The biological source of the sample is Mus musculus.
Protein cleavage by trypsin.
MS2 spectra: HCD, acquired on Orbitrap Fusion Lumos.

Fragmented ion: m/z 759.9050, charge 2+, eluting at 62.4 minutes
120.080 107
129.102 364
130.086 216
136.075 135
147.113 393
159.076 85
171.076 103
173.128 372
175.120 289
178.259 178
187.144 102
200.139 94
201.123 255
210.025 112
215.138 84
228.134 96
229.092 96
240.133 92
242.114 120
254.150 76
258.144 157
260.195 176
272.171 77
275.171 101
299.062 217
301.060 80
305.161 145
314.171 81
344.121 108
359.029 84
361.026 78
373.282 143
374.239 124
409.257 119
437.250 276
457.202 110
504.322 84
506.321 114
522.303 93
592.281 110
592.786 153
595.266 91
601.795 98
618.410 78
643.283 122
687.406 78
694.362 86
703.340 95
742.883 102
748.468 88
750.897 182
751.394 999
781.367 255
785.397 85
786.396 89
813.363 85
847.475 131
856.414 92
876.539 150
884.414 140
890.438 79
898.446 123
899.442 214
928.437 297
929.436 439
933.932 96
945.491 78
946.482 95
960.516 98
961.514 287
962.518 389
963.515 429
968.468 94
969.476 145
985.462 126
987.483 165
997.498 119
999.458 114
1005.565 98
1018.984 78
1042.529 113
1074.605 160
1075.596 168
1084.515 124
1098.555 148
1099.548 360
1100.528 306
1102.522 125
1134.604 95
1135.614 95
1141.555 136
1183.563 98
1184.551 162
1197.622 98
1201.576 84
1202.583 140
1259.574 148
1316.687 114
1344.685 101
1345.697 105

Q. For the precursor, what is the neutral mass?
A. 1517.795 Da, where the mass equals 2 times (m/z − 1.00728).

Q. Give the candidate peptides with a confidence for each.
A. NNREEQIISLFR (firm)

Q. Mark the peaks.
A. 175.120 (y1) | 522.303 (y4) | 748.468 (y6) | 876.539 (y7) | 1005.565 (y8) | 1134.604 (y9) | 229.092 (b2) | 643.283 (b5) | 884.414 (b7) | 997.498 (b8) | 1197.622 (b10) | 1344.685 (b11) | 305.161 (y2-NH3) | 694.362 (y11-NH3^2) | 1316.687 (a11) | 750.897 (parent-H2O^2) | 751.394 (parent-NH3^2) | 120.080 (Imm-F) | 1135.614 (y9+i) | 1345.697 (b11+i)

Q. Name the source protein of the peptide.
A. Endoribonuclease LACTB2 (Lactb2, Q99KR3), residues 218 to 229.